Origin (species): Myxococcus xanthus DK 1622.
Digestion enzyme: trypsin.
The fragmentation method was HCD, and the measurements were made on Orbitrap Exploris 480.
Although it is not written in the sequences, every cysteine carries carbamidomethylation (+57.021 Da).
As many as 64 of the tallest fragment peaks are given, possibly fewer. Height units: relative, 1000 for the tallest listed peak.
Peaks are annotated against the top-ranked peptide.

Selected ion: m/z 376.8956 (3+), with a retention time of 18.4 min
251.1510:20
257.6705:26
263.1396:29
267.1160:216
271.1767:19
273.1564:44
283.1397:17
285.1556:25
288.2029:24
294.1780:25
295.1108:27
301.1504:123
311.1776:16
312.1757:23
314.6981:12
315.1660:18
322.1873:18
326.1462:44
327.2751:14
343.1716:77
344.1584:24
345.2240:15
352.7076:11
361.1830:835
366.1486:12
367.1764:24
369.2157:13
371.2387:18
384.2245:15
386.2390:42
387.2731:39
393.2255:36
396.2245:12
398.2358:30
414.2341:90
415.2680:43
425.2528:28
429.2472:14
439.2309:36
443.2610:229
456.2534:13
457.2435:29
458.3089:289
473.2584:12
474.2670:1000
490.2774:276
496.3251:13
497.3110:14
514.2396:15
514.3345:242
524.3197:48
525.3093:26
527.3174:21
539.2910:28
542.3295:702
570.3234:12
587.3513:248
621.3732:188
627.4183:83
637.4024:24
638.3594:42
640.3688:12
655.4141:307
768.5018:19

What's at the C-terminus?
R, that is, arginine.

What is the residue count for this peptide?
11 amino acid residues.

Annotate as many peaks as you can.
{"y4": 474.2670, "y3": 361.1830, "b6": 542.3295, "b7": 655.4141, "y5": 587.3513, "a6": 514.3345, "b5": 443.2610, "SGGV internal": 301.1504, "a7": 627.4183, "y3-H2O": 343.1716, "b6-H2O": 524.3197, "a5": 415.2680, "b4": 386.2390, "y4-NH3": 457.2435, "b5-H2O": 425.2528, "y5++": 294.1780, "y3-NH3": 344.1584, "b7-H2O": 637.4024, "b8": 768.5018, "LSGG internal": 315.1660, "y4-H2O": 456.2534, "b4-NH3": 369.2157, "y5-NH3": 570.3234}

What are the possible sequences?
KLSGGVLLEGR - 0.99